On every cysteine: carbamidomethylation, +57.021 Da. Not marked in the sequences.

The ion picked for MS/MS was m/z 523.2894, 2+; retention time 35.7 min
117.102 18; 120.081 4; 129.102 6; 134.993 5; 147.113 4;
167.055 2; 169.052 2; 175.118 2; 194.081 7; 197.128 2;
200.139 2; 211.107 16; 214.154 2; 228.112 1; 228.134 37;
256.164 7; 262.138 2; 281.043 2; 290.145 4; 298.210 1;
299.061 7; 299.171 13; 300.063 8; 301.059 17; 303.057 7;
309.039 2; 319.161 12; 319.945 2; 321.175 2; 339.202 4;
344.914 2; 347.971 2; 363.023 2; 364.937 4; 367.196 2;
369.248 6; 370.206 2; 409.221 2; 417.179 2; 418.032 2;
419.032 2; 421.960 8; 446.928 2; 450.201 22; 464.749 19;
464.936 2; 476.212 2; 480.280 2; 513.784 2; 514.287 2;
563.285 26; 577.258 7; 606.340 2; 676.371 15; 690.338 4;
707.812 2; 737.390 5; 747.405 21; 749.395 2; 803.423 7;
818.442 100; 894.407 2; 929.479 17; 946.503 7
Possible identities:
* VQAAILMGDK (prob. 0.99)
Calculated monoisotopic mass: 1044.5638 Da; Matched intensity: 68%; Cleavages seen: 9 of 9; Residues the ladder does not order: none
Peak annotations: y8 (818.442) | b2 (228.134) | y5 (563.285) | y4 (450.201) | y7 (747.405) | y9-H2O^2+ (464.749) | y9-NH3 (929.479) | b2-NH3 (211.107) | y6 (676.371) | b3 (299.171) | y3 (319.161) | internal AAI (256.164) | y9 (946.503) | internal AAIL (369.248) | y1-H2O (129.102) | y1 (147.113) | prec-H2O^2+ (514.287) | a2 (200.139) | y2 (262.138) | internal LMGD (417.179) | b4 (370.206) | internal AIL (298.210)

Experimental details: Taxonomy: Homo sapiens. Fragmentation: HCD.